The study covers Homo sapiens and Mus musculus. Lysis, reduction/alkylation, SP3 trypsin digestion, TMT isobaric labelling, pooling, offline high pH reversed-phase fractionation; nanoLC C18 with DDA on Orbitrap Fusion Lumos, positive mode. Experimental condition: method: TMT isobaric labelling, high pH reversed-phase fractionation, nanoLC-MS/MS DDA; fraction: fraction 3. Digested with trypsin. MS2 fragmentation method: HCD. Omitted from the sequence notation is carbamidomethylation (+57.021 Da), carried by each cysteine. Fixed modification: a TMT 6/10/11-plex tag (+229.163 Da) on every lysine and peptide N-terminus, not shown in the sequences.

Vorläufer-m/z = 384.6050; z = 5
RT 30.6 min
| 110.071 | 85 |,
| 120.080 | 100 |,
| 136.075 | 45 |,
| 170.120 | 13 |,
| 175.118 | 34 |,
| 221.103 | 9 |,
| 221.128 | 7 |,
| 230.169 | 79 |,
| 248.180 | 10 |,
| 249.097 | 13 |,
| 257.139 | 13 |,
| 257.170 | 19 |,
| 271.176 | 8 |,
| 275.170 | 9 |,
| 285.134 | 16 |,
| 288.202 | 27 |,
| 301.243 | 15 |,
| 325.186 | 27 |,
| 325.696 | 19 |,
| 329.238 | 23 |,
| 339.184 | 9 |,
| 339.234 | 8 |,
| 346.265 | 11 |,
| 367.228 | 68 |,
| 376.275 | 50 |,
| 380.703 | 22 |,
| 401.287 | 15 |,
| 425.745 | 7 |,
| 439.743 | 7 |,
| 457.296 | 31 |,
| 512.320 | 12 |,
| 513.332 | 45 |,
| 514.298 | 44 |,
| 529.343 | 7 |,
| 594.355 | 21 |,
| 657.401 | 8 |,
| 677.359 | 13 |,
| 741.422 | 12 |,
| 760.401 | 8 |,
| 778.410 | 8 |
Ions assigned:
- 376.275: y1
- 513.332: y2
- 257.170: y2²⁺
- 325.696: y3²⁺
- 367.228: b1
- 514.298: b2
- 677.359: b3
- 339.184: b3²⁺
- 778.410: b4
- 760.401: b4-H2O
- 380.703: b4-H2O²⁺
- 339.234: a1
- 110.071: imm. H
- 120.080: imm. F
- 136.075: imm. Y
- 230.169: whole tag
Candidate sequences:
#1 HFYTFTNEHHK (almost certain)
Modifications: only the fixed ones | Theoretical neutral mass: 1917.9892 Da | Intensity explained: 64% | Bond coverage: 7 of 10 | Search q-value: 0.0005 | Protein match: Exosome complex exonuclease RRP44 (Dis3, Q9CSH3) | Protein positions: 119-129 | Species: Mus musculus | Order not fixed by the main ion series: F5-E8